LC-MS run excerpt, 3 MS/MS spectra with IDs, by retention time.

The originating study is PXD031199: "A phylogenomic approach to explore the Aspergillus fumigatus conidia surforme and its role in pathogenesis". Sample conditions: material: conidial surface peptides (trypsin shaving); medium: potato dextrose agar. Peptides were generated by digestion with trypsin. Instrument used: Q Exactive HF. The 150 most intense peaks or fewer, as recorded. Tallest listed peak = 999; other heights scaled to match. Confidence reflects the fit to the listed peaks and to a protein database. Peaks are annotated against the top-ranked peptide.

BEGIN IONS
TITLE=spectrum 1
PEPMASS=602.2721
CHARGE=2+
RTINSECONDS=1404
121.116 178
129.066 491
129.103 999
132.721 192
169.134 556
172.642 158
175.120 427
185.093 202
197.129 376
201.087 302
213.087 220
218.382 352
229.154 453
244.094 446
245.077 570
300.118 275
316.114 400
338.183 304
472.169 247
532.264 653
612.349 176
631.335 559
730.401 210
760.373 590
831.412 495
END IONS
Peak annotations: 175.120 = y1, 338.183 = y2, 532.264 = y4, 631.335 = y5, 760.373 = y6, 831.412 = y7, 129.066 = b2, 244.094 = b3, 201.087 = internal EA, 245.077 = internal DE, 316.114 = internal ADE
Peptide: GADEAEVGHYR [99%]

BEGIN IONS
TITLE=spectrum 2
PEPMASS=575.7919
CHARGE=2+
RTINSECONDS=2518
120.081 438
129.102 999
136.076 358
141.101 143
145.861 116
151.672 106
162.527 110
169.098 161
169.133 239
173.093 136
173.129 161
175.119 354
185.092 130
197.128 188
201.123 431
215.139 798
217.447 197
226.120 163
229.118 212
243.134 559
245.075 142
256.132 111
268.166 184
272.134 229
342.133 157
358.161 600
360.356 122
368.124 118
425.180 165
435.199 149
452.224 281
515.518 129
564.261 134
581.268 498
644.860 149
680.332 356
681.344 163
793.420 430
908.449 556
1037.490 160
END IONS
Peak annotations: 175.119 = y1, 452.224 = y3, 581.268 = y4, 680.332 = y5, 793.420 = y6, 908.449 = y7, 1037.490 = y8, 243.134 = b2, 358.161 = b3, 272.134 = y2-NH3, 435.199 = y3-NH3, 681.344 = b6-H2O, 215.139 = a2, 201.123 = internal DL-CO, 229.118 = internal DL, 245.075 = internal ED, 136.076 = immonium Y
Peptide: LEDLVEYNR [99%]

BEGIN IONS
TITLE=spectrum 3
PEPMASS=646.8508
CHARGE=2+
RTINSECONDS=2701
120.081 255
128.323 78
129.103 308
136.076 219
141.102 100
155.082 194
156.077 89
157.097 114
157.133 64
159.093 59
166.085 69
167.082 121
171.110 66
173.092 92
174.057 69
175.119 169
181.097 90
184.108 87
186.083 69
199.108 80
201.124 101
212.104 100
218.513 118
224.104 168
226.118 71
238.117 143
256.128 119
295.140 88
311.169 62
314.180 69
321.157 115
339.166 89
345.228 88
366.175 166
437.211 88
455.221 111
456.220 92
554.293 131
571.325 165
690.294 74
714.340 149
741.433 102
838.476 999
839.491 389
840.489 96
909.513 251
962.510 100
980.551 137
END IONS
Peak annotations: 175.119 = y1, 345.228 = y3, 571.325 = y5, 741.433 = y7, 838.476 = y8, 909.513 = y9, 980.551 = y10, 226.118 = b3, 455.221 = b6, 554.293 = y5-NH3, 295.140 = b4-H2O, 366.175 = b5-H2O, 437.211 = b6-H2O, 238.117 = internal PSA-H2O, 256.128 = internal PSA
Peptide: AGPSAAPGIPEIGR [99%]